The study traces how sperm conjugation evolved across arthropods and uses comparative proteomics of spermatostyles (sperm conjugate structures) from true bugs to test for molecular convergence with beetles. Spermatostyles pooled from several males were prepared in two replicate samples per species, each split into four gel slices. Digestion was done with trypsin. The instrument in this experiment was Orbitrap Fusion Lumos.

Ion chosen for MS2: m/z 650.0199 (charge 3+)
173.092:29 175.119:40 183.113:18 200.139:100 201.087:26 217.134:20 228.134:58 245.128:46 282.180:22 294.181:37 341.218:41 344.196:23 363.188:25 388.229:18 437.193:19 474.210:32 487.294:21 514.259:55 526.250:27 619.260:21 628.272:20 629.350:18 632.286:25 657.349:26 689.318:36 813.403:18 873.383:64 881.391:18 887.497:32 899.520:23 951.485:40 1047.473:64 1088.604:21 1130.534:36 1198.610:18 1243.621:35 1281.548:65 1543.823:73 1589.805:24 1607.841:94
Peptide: NLLPALHTHPTM(ox)QLAFK
Est. probability: 0.90
Molecular formula: C89H142N24O23S
Mass error: -1.1 ppm
Explained intensity: 30%
Neutral mass: 1947.038 Da
Stretches of unproven order: N1-L2, P4-L14, F16-K17
Annotation: 200.14 -> a2; 1607.84 -> y14; 228.13 -> b2; 341.22 -> b3; 294.18 -> y2; 887.50 -> y8-CH4SO; 657.35 -> PALHTH internal; 282.18 -> LPA internal; 183.11 -> y3(2+)